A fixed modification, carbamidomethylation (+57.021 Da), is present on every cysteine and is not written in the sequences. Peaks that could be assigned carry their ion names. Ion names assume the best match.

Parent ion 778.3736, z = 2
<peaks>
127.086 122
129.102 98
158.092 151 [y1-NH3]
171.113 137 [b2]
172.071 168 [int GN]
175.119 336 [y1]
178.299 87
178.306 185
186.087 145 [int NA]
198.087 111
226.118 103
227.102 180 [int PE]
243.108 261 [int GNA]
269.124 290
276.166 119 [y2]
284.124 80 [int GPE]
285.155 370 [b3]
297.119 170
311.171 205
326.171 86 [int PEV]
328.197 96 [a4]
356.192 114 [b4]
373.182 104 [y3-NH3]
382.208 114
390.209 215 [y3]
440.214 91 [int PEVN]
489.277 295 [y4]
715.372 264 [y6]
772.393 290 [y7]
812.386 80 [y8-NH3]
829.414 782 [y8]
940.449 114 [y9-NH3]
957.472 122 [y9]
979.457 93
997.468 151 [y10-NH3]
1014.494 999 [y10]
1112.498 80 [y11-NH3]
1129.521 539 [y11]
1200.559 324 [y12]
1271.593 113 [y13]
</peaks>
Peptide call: LGNAADGQGGPEVNTR
Est. probability: 0.99
Next best: none
PTMs: none
Elemental formula: C62H102N22O25
Calculated mass: 1554.7386 Da
Share of listed intensity explained: 81%
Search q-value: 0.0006
Protein match: WAP domain-containing protein (O3P69_010673, A0AAW0THI6)
Residues: 169-184
Organism: Scylla paramamosain

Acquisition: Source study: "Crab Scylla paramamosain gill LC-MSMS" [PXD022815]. Sample species: Scylla paramamosain. The sample was digested using trypsin. The peptide ions were fragmented by HCD; the mass spectrometer was Orbitrap Fusion Lumos.